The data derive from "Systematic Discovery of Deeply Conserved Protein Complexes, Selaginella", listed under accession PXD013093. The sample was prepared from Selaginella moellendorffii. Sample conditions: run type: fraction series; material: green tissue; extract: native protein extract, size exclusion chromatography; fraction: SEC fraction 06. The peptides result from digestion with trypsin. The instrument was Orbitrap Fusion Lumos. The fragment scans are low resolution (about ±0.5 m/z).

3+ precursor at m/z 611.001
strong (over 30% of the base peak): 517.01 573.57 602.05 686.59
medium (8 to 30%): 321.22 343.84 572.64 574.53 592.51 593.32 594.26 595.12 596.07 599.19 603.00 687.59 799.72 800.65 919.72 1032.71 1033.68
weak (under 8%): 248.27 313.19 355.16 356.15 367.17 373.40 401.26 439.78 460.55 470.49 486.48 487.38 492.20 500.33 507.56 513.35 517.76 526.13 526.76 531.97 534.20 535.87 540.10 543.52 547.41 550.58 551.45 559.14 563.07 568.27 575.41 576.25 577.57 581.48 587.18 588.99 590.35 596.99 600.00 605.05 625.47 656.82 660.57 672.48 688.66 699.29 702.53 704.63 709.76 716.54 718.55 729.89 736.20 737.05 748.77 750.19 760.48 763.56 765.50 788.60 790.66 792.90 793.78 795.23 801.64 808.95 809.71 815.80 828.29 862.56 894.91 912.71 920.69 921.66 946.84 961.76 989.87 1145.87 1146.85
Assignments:
  248.27 y_2 +TK
  686.59 y_6
  343.84 y_6^2
  799.72 y_7 +I
  912.71 y_8 +L
  919.72 b_9
  1032.71 b_10 +L
  517.01 b_10^2
  1145.87 b_11 +I
  573.57 b_11^2
  572.64 y_5-NH3
  687.59 y_6 13C
  800.65 y_7 13C
  920.69 b_9 13C
  1146.85 b_11 13C
Possible peptides:
* WAMVGVAGM(ox)LIPEVLTK (fair)
* WAM(ox)VGVAGMLIPEVLTK (speculative)
Positional isomers that this scan does not fully resolve.
Neutral mass: 1829.981 Da